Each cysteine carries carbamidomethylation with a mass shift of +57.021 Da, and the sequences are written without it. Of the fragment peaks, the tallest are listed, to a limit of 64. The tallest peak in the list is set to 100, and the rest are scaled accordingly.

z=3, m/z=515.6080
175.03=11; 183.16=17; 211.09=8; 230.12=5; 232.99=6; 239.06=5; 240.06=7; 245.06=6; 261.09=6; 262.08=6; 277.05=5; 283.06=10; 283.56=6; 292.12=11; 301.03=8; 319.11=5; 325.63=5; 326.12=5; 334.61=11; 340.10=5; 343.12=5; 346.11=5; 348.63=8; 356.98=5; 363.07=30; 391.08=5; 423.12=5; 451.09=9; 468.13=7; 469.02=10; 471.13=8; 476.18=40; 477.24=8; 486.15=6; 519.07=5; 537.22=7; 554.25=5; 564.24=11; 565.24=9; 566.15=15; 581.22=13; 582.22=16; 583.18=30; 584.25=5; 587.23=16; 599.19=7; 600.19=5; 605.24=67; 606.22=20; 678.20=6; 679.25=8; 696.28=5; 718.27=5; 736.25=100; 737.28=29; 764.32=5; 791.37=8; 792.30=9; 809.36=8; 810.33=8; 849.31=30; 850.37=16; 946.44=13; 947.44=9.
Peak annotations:
- 175.03: y1
- 262.08: y2
- 363.07: y3
- 476.18: y4
- 605.24: y5
- 736.25: y6
- 849.31: y7
- 946.44: y8
- 486.15: b4
- 599.19: b5
- 696.28: b6
- 348.63: b6^2
- 809.36: b7
- 471.13: b8^2
- 245.06: y2-NH3
- 346.11: y3-NH3
- 587.23: y5-H2O
- 718.27: y6-H2O
- 240.06: b2-NH3
- 468.13: b4-H2O
- 469.02: b4-NH3
- 581.22: b5-H2O
- 582.22: b5-NH3
- 679.25: b6-NH3
- 791.37: b7-H2O
- 792.30: b7-NH3
- 343.12: a3
- 583.18: b10-NH3^2 or b10-H2O^2
- 477.24: y4 isotope
- 606.22: y5 isotope
- 737.28: y6 isotope
- 850.37: y7 isotope
- 947.44: y8 isotope
Possible peptides:
1. QKNDLPLMELTSR, confident
Modifications: none
Intensity explained: 72%
Backbone bonds with an ion: 9 of 12
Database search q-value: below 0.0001
Organism: Trichodesmium erythraeum
Stretches of unproven order: Q1-D4

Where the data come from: This sample is of Trichodesmium erythraeum IMS101 origin. Recorded for this sample: strain: IMS101. The peptides come from proteins digested with trypsin. The measurements were made on Orbitrap Fusion. Fragments were measured at unit resolution, so match them within 0.5 m/z.